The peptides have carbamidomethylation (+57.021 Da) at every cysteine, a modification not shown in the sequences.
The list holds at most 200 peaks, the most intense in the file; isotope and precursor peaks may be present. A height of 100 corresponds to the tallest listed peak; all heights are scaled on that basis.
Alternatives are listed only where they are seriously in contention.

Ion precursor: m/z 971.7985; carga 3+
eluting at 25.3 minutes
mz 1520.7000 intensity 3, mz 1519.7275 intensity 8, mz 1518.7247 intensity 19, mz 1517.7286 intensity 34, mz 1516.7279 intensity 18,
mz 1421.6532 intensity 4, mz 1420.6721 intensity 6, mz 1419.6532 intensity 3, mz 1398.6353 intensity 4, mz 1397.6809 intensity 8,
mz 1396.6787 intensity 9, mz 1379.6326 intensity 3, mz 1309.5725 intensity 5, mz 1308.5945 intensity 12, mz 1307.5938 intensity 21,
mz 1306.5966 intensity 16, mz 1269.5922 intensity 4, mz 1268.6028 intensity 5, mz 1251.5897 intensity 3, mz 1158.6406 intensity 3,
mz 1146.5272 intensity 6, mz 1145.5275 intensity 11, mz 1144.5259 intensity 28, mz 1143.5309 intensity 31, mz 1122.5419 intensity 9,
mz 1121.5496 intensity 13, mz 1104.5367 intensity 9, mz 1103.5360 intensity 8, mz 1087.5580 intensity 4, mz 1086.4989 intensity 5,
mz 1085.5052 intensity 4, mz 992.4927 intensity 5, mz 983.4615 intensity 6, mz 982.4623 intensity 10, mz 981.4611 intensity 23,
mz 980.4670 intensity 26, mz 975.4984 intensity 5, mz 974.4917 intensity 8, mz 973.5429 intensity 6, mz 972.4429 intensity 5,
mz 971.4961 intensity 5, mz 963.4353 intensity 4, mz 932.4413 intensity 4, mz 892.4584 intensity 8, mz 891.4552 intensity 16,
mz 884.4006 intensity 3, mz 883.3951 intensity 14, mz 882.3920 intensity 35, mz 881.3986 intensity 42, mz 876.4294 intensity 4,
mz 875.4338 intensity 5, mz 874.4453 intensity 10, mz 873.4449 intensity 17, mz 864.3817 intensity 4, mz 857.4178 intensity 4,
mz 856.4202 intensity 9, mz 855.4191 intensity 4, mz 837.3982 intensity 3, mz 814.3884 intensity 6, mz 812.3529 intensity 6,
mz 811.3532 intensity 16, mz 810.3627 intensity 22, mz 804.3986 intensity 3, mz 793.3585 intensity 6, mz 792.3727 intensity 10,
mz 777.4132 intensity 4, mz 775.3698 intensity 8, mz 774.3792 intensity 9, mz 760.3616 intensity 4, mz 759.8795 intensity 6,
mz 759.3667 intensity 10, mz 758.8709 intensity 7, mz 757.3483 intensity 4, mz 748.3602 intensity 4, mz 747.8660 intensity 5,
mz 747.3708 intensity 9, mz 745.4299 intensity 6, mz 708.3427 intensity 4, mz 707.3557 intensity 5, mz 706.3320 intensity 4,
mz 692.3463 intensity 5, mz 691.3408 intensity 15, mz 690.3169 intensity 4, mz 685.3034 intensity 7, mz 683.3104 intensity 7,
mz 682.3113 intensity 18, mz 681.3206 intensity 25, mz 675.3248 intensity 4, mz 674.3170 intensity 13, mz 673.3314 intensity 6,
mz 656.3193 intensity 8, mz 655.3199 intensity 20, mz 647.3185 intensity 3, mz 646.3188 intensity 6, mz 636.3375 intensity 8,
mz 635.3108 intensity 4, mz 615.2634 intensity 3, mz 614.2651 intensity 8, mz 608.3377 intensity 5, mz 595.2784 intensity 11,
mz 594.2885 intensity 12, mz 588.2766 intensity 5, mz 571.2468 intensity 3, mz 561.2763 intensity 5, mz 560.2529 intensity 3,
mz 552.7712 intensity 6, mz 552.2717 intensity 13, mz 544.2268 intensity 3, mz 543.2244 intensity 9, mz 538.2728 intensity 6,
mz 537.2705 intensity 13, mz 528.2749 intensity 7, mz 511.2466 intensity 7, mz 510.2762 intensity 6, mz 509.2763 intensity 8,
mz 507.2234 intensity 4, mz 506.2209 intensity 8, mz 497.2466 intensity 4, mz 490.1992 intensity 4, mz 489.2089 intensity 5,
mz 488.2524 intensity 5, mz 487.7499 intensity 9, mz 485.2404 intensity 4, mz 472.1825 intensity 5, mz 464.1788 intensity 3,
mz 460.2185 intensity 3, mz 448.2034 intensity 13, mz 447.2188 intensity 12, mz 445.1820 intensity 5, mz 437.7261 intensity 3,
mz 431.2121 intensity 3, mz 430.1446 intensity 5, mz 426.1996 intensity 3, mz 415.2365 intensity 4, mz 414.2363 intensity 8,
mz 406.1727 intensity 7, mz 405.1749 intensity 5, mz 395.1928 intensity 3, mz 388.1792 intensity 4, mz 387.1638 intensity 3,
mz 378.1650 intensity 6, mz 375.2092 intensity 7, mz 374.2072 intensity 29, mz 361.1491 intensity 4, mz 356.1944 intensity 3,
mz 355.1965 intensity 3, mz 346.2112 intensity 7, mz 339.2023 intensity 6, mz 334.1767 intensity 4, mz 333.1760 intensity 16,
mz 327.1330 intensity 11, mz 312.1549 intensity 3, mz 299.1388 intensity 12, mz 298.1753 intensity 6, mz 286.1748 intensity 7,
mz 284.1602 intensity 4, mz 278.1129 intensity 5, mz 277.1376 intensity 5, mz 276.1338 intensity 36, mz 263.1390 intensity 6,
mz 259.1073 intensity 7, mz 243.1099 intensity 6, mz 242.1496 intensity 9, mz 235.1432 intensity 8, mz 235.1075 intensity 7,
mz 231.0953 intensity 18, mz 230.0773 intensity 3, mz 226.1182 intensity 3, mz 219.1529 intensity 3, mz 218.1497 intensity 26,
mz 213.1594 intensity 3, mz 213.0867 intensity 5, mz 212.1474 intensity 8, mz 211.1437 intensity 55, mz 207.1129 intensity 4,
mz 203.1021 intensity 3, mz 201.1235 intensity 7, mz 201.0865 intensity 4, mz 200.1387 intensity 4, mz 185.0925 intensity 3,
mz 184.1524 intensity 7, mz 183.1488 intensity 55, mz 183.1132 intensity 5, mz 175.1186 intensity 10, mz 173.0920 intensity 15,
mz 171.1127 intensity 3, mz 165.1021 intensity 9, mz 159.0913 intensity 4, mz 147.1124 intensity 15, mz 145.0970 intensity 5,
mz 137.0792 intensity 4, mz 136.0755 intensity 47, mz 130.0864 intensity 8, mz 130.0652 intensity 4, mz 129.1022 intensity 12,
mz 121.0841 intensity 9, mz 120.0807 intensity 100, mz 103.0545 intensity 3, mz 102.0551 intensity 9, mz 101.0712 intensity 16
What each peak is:
ion	m/z
y1 +K	147.11
y2 +A	218.15
y3 +D	333.18
y4 +N	447.22
y5 +F	594.29
y6 +S	681.32
y7 +E	810.36
y8 +A	881.40
y9 +V	980.47
y10 +Y	1143.53
y11 +Y	1306.60
y13 +PL	1516.73
y13++	758.87
b2 +TA	173.09
b3 +I	286.17
b4 +Q	414.24
b5 +N	528.27
b6 +Y	691.34
b8 +TV	891.46
b9 +T	992.49
b10 +E	1121.55
b11 +F	1268.60
b12 +Q	1396.68
y1-H2O	129.10
y1-NH3	130.09
y2-H2O	200.14
y2-NH3	201.12
y8-NH3	864.38
y9-NH3	963.44
y14-NH3++	814.39
b5-NH3	511.25
b6-H2O	673.33
b6-NH3	674.32
b7-H2O	774.38
b7-NH3	775.37
b8-H2O	873.44
b9-H2O	974.49
b10-H2O	1103.54
b11-NH3	1251.59
b12-NH3	1379.63
a2	145.10
internal VA	171.11
internal PL-CO	183.15
internal AE	201.09
internal TE-CO	203.10
internal SF-CO	207.11
internal PL	211.14
internal TE-H2O	213.09
internal QP	226.12
internal ND	230.08
internal TE	231.10
internal SF	235.11
internal YV-CO	235.14
internal IQ	242.15
internal QN	243.11
internal YV	263.14
internal FQ	276.13
internal NY	278.11
internal YY-CO	299.14
internal YY	327.13
internal YVA	334.18
internal QPL	339.20
internal IQN	356.19
internal PLY	374.21
internal TEF	378.17
internal EFQ-H2O	387.16
internal EFQ	405.17
internal QNY	406.17
internal YYV	426.20
internal TVTE	431.21
internal SFND	464.18
internal TEFQ	506.22
internal PLYY	537.27
internal PLYYV	636.34
imm Q	101.07
imm E	102.06
imm F	120.08
imm Y	136.08
imm F isotope	121.08
imm Y isotope	137.08
internal PL-CO isotope	184.15
internal PL isotope	212.15
y2 isotope	219.15
internal FQ isotope	277.14
internal PLY isotope	375.21
b4 isotope	415.24
internal TEFQ isotope	507.22
internal PLYY isotope	538.27
b6-NH3 isotope	675.32
b6 isotope	692.35
y13++ isotope	759.37
b8-H2O isotope	874.45
b8 isotope	892.46
b9-H2O isotope	975.50
b10-H2O isotope	1104.54
y10 isotope	1144.53
y10 2nd isotope	1145.53
y10 3rd isotope	1146.53
y11 isotope	1307.59
y11 2nd isotope	1308.59
b12 isotope	1397.68
y13 isotope	1517.73
y13 2nd isotope	1518.72
y13 3rd isotope	1519.73
Best candidate: TAIQNYTVTEFQPLYYVAESFNDAK selected as M+1, probability 50%; or TAIQNYTVTEFQ[Deamidated]PLYYVAESFNDAK, probability 40%
Either deamidation, or the instrument picked a heavier isotope.
Protein match: Phenylalanine-4-hydroxylase (PAH, P00439) | Protein positions: 372-396 | Taxon: Homo sapiens | Precursor neutral mass: 2912.374 Da (M+1 peak)

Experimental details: The analysed material came from Homo sapiens. The enzyme used for digestion was trypsin. Spectra were acquired by HCD fragmentation.